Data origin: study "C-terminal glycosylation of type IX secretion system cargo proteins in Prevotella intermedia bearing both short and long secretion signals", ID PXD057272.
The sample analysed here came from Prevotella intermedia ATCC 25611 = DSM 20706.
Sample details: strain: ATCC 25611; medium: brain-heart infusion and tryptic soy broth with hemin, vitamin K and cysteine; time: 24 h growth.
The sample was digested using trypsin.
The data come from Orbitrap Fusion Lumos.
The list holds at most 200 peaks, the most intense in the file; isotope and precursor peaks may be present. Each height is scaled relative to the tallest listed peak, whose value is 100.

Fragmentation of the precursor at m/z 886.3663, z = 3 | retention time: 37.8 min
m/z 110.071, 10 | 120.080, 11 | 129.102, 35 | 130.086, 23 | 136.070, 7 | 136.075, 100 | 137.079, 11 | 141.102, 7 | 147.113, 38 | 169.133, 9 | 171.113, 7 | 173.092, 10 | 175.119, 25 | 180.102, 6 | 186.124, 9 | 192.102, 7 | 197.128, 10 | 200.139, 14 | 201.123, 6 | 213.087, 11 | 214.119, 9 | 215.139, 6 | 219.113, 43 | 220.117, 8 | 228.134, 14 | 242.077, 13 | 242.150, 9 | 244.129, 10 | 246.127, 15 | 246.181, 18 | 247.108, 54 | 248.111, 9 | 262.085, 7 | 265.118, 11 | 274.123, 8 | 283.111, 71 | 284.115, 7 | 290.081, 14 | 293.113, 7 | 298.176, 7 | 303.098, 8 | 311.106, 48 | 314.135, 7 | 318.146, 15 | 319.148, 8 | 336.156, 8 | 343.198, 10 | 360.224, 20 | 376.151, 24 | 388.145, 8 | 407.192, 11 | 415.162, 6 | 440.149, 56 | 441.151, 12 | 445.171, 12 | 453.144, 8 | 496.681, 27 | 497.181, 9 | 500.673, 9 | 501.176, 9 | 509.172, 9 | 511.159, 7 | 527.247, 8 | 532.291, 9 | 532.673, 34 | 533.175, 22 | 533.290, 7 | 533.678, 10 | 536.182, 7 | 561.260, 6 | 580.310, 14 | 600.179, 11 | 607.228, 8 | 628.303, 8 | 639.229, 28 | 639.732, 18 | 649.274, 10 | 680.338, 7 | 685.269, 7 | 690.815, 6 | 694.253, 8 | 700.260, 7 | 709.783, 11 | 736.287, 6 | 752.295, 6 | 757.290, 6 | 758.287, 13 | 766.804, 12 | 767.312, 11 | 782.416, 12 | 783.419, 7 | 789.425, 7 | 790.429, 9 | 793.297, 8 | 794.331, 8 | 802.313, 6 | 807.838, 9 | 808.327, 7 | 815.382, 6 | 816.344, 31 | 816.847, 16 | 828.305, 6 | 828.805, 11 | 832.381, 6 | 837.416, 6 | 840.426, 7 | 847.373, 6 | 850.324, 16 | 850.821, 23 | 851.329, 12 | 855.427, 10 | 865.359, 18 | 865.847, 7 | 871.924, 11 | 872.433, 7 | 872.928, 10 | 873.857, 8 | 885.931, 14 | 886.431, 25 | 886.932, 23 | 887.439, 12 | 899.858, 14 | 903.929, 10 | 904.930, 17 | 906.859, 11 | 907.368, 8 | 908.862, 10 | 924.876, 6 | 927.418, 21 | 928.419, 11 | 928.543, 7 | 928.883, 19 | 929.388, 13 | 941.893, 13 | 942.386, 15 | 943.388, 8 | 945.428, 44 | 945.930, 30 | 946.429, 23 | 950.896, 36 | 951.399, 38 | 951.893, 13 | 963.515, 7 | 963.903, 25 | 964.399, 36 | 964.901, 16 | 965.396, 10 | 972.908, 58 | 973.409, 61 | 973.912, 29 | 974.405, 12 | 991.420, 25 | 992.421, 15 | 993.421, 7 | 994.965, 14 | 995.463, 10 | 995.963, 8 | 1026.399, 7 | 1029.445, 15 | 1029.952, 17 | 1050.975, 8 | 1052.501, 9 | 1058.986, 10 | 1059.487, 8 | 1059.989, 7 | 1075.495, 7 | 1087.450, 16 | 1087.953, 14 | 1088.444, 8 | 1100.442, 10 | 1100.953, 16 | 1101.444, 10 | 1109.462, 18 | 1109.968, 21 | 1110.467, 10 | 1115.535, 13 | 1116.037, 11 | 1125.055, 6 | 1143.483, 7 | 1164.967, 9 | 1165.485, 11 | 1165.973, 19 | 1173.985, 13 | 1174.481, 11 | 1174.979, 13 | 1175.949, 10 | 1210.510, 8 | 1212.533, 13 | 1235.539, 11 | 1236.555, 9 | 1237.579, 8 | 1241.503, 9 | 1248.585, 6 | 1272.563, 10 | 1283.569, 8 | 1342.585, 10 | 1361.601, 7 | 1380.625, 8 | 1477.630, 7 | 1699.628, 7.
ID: none found